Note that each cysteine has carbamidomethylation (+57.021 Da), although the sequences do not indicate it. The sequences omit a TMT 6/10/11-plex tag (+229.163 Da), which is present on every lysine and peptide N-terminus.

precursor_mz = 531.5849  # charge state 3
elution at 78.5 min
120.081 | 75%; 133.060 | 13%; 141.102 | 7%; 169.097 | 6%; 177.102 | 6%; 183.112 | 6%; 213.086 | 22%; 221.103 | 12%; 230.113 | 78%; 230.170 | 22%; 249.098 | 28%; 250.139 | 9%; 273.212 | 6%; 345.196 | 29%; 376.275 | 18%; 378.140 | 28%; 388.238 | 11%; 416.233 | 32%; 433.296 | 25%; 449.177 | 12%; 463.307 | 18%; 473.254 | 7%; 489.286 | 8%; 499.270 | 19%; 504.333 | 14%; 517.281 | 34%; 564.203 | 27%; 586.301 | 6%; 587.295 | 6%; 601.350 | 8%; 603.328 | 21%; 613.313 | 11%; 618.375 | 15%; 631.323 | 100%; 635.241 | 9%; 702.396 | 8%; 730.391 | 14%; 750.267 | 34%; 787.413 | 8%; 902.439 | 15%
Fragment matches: 120.081 -> imm F, 133.060 -> y1, 141.102 -> internal-AP-CO, 169.097 -> internal-AP, 213.086 -> y2-NH3, 230.113 -> y2, 230.170 -> tag ion, 345.196 -> b1, 388.238 -> a2, 416.233 -> b2, 489.286 -> a3, 499.270 -> b3-H2O, 517.281 -> b3, 603.328 -> a4, 613.313 -> b4-H2O, 631.323 -> b4, 702.396 -> a5, 730.391 -> b5, 787.413 -> b6, 902.439 -> b7
Ranked matches:
1. DATNVGDEGGFAPN (confident)
Mods: only the fixed ones
Theoretical neutral mass: 1591.7317 Da
Error: +0.7 ppm
Explained intensity: 65%
Cleavages seen: 9 of 13
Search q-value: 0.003
Peptide ends: one end was not made by the enzyme

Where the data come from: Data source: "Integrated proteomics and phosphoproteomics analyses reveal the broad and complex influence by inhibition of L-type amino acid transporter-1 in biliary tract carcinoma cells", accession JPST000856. This one is from Homo sapiens. Digestion enzyme: trypsin. Analysis was carried out on Q Exactive.